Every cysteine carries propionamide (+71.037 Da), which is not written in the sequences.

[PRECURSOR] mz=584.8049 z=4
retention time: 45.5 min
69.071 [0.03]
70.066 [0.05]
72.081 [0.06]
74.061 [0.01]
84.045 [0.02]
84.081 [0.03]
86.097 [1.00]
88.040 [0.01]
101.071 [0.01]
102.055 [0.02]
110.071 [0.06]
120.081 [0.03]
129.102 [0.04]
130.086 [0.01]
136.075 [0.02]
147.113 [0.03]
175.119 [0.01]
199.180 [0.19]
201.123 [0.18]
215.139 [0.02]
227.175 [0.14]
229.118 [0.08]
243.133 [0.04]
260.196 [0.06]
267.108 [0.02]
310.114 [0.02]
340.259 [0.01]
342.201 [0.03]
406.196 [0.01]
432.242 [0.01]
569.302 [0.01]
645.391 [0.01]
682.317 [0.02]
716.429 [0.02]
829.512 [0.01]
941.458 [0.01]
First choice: ILDILEYIHEHEYVHGDIK, strong, 90%
PTMs: none | Elemental formula: C108H162N26O32 | Theoretical neutral mass: 2335.1848 Da | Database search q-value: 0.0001 | Protein: Serine/threonine-protein kinase VRK1 (VRK1, Q99986) | Residues: 161-179 | Measured neutral mass: 2335.190 Da | Stretches of unproven order: L5-I8, H9-V14, G16-D17
Fragment assignments: immonium V (72.081) | y1^2 (74.061) | immonium E-18 (84.045) | immonium K-17 (84.081) | immonium L/I (86.097) | immonium D (88.040) | immonium E (102.055) | immonium H (110.071) | y1-18 (129.102) | y1-17 (130.086) | immonium Y (136.075) | y1 (147.113) | a2 (199.180) | internal LD-28 (201.123) | internal LE-28 (215.139) | b2 (227.175) | internal LD (229.118) | internal LE (243.133) | y2 (260.196) | internal HE (267.108) | internal HGD (310.114) | b3 (342.201) | internal LEY (406.196) | y4 (432.242) | y5 (569.302) | y11^2 (682.317) | y15^2 (941.458)
Probable co-eluting peptide: LLIIASIGQLK (2+), giving b3 (340.259) | y6 (645.391) | y7 (716.429) | y8 (829.512)

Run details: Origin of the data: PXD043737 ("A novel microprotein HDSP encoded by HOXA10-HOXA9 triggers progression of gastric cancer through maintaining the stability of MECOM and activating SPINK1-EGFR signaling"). The material is from Homo sapiens. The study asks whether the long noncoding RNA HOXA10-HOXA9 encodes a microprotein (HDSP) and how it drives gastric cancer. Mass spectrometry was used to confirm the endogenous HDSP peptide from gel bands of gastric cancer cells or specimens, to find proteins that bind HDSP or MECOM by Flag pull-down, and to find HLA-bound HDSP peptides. The proteins were cleaved with trypsin. Mass spectrometer Q Exactive HF, fragmentation HCD.